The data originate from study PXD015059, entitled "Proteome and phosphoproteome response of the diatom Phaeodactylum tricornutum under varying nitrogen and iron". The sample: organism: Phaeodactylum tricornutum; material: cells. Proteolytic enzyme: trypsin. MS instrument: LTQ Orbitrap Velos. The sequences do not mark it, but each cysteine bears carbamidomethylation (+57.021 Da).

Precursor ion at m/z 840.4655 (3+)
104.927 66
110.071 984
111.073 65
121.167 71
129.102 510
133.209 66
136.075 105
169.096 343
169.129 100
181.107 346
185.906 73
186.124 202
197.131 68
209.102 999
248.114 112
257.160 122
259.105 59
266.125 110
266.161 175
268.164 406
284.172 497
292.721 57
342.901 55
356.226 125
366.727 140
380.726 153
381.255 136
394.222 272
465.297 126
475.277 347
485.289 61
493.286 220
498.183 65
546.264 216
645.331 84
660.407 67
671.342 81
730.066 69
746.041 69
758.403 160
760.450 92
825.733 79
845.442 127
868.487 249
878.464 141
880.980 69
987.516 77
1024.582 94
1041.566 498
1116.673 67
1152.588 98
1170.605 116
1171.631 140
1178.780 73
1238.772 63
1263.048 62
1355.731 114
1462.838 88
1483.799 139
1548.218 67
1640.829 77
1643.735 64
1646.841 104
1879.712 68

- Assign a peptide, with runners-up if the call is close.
  HAGKVPAVIYGAGKEPVSIVFDHK
Posterior probability: 99%

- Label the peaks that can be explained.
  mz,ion
284.17,y2
546.26,y4
645.33,y5
845.44,y7
1041.57,y9
1170.61,y10
1355.73,y12
1483.80,y14
1646.84,y15
209.10,b2
266.13,b3
394.22,b4
493.29,b5
760.45,b8
380.73,b8++
129.10,y1-H2O
266.16,y2-H2O
1152.59,y10-H2O
248.11,b3-H2O
475.28,b5-H2O
181.11,a2
169.10,PA internal
186.12,GK internal
257.16,AGK internal
268.16,VPA internal
356.23,AGKV internal
110.07,Imm-H
136.08,Imm-Y
111.07,Imm-H isotope

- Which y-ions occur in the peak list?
  y2, y4, y5, y7, y9, y10, y12, y14 and y15.

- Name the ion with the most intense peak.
  The ion at m/z 209.102 is b2, corresponding to the first 2 residues (HA), charge 1+.

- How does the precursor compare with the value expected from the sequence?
  m/z calculated: 840.4638. Resulting error: +2.0 ppm.